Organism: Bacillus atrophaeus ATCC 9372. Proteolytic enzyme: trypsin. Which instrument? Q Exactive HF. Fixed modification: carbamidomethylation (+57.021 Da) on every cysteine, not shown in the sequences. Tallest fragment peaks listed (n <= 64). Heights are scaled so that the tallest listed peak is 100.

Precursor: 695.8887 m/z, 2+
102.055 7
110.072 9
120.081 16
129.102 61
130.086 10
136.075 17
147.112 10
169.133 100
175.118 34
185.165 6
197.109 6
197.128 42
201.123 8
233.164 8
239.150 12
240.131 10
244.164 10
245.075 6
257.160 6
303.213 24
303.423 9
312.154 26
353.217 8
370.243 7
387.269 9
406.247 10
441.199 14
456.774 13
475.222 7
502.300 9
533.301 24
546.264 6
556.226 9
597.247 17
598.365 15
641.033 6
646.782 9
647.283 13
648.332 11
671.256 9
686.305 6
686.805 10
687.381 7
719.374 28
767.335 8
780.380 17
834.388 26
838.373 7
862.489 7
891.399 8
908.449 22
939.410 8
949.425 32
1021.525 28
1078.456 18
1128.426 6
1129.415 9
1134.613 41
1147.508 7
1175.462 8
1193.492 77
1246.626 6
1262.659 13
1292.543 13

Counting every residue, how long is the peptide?
The peptide is 11 residues long.

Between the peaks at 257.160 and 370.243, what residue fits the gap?
Between the peaks lies a gap of 113.083, matching leucine or isoleucine (L/I), for which the residue mass is 113.084.

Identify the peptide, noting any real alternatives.
KQLLQYDDVLR (prob. 0.99)

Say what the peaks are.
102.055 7 ?
110.072 9 ?
120.081 16 ?
129.102 61 ?
130.086 10 ?
136.075 17 imm(Y)
147.112 10 ?
169.133 100 ?
175.118 34 y1
185.165 6 ?
197.109 6 ?
197.128 42 ?
201.123 8 ?
233.164 8 ?
239.150 12 b2-H2O
240.131 10 b2-NH3
244.164 10 ?
245.075 6 ?
257.160 6 b2
303.213 24 ?
303.423 9 ?
312.154 26 ?
353.217 8 b3-NH3
370.243 7 b3
387.269 9 y3
406.247 10 ?
441.199 14 ?
456.774 13 ?
475.222 7 ?
502.300 9 y4
533.301 24 ?
546.264 6 ?
556.226 9 ?
597.247 17 ?
598.365 15 ?
641.033 6 ?
646.782 9 ?
647.283 13 ?
648.332 11 ?
671.256 9 ?
686.305 6 ?
686.805 10 ?
687.381 7 precursor-NH3++
719.374 28 ?
767.335 8 ?
780.380 17 y6
834.388 26 ?
838.373 7 ?
862.489 7 ?
891.399 8 ?
908.449 22 y7
939.410 8 ?
949.425 32 ?
1021.525 28 y8
1078.456 18 ?
1128.426 6 ?
1129.415 9 ?
1134.613 41 y9
1147.508 7 ?
1175.462 8 ?
1193.492 77 ?
1246.626 6 ?
1262.659 13 y10
1292.543 13 ?

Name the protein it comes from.
Protein translocase subunit SecA (secA, A0ABM5M1H7), residues 594 to 604.

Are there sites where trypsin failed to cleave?
Missed after K1; count 1.

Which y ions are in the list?
y1, y3, y4, y6, y7, y8, y9 and y10.

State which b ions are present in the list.
b2 and b3.